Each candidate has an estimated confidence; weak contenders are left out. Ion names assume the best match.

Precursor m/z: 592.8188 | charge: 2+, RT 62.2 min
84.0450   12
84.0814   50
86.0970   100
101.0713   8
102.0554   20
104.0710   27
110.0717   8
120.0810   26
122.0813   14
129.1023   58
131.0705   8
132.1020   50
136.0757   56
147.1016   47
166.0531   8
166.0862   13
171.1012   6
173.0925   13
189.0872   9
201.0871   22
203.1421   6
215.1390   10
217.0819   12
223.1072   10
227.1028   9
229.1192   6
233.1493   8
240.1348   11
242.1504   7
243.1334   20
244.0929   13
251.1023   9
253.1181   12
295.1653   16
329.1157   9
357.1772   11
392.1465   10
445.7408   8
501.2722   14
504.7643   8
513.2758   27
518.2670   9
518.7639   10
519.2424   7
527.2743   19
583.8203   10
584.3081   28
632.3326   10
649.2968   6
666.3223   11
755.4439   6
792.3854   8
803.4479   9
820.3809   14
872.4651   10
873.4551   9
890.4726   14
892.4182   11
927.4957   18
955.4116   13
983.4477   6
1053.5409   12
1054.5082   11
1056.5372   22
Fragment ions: 132.10 is y1 +L, 295.17 is y2 +Y, 927.50 is y7, 1056.54 is y8 +E, 803.45 is b6, 890.47 is b7 +S, 445.74 is b7^2+, 1053.54 is b8 +Y, 527.27 is b8^2+, 240.13 is b2-H2O, 872.47 is b7-H2O, 873.46 is b7-NH3, 518.27 is b8-H2O^2+, 518.76 is b8-NH3^2+, 583.82 is precursor-H2O^2+, 584.31 is precursor-NH3^2+, 215.14 is internal EI-CO, 223.11 is internal SY-CO, 243.13 is internal EI, 251.10 is internal SY, 84.05 is immonium E-H2O, 84.08 is immonium K-NH3, 86.10 is immonium L/I, 102.06 is immonium E, 120.08 is immonium F, 136.08 is immonium Y
Top candidate: KEFREISYL
Confidence in the match: 0.99
PTMs: none | Calculated mass: 1183.6237 Da | Intensity explained: 53% | Bonds covered: 5 of 8 | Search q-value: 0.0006 | Species: Homo sapiens | Order taken from the database: F3-I6

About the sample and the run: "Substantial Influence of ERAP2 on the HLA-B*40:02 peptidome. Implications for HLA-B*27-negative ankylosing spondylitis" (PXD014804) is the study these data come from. The biological material was derived from Homo sapiens. Conditions of this sample: strain: HMy2.C1R transfected with HLA-B*40:02; material: B lymphoblastoid cells; extract: HLA class I-bound peptides (W6/32 immunoaffinity, acid elution). The samples were not digested with a protease. MS2 spectra: HCD, acquired on Q Exactive.